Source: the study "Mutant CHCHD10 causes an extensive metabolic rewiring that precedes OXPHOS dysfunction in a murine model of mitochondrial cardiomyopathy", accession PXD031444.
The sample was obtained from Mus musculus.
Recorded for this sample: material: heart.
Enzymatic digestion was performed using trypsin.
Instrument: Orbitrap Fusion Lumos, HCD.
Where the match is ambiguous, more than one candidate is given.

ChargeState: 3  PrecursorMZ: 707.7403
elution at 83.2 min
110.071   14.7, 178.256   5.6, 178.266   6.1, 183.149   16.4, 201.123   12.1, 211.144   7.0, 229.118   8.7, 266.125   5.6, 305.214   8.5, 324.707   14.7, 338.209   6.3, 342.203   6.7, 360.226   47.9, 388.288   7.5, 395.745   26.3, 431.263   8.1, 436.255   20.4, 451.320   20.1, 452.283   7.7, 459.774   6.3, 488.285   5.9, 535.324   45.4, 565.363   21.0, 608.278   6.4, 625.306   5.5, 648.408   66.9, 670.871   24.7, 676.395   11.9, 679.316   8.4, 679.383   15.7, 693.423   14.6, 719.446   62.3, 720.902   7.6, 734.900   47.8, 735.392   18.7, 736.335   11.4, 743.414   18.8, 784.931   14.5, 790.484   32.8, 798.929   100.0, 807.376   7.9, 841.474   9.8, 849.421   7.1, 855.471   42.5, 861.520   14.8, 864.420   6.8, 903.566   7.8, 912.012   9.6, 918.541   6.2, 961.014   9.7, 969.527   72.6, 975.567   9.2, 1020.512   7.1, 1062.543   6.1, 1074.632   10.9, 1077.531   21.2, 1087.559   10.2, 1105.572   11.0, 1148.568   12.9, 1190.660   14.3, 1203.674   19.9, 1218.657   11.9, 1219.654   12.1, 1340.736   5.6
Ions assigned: 305.214 whole tag; 451.320 y(1); 452.283 y(5)^2+; 565.363 y(2); 676.395 y(3)-17; 693.423 y(3); 855.471 b(7)-18; 903.566 y(5); 1087.559 b(9)-18; 1105.572 b(9); 1190.660 a(10); 1218.657 b(10); 1219.654 b(10) iso1
Ranked matches:
#1 LFLDRDLMTLPIQNK[TMTpro], probability 0.80
Measured neutral mass: 2120.199 Da